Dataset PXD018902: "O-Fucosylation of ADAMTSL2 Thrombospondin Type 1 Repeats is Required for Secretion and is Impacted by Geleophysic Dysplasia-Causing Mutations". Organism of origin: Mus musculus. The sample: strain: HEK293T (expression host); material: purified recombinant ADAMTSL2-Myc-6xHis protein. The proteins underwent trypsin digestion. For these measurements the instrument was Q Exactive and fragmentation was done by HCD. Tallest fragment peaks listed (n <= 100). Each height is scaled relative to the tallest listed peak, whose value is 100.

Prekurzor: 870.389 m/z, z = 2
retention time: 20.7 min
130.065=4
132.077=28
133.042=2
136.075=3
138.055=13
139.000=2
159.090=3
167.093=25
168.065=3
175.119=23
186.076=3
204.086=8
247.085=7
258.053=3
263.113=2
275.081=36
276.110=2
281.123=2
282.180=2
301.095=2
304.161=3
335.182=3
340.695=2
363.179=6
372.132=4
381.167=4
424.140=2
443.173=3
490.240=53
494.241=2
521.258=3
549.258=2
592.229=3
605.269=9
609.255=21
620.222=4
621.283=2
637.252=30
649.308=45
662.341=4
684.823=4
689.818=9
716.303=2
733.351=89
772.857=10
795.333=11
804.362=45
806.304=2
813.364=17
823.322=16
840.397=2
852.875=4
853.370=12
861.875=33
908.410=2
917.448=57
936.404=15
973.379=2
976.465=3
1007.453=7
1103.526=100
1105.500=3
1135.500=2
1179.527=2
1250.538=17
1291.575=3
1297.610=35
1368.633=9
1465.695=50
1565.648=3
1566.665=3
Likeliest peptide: NC[Carbamidomethyl]PAH[Carbamidomethyl]WLAQDWER
Confidence: 0.90
PTMs: carbamidomethylation on C2 and carbamidomethylation on H5 | Theoretical neutral mass: 1738.7634 Da | Share of listed intensity explained: 82% | Bond coverage: 12 of 12 | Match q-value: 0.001 | From protein: ADAMTS-like protein 2 (Adamtsl2, Q7TSK7) | Protein's organism: Mus musculus | Neutral mass: 1738.763 Da
Peaks accounted for:
| m/z | ion |
|---|---|
| 133.042 | imm(C(cam)) |
| 159.090 | imm(W) |
| 175.119 | y1 |
| 247.085 | a2 |
| 258.053 | b2-NH3 |
| 275.081 | b2 |
| 304.161 | y2 |
| 363.179 | int. PAH[Carbamidomethyl] |
| 372.132 | b3 |
| 381.167 | int. H[Carbamidomethyl]W |
| 443.173 | b4 |
| 490.240 | y3 |
| 549.258 | int. PAH[Carbamidomethyl]W |
| 605.269 | y4 |
| 609.255 | a5 |
| 620.222 | b5-NH3 |
| 637.252 | b5 |
| 649.308 | y9²⁺ |
| 662.341 | int. PAH[Carbamidomethyl]WL |
| 684.823 | y10²⁺ |
| 716.303 | y5-NH3 |
| 733.351 | y11²⁺ |
| 795.333 | a6 |
| 804.362 | y6 |
| 806.304 | b6-NH3 |
| 813.364 | y12²⁺ |
| 823.322 | b6 |
| 861.875 | precursor-NH3²⁺ |
| 917.448 | y7 |
| 936.404 | b7 |
| 1007.453 | b8 |
| 1103.526 | y8 |
| 1135.500 | b9 |
| 1250.538 | b10 |
| 1297.610 | y9 |
| 1368.633 | y10 |
| 1465.695 | y11 |
| 1565.648 | b12 |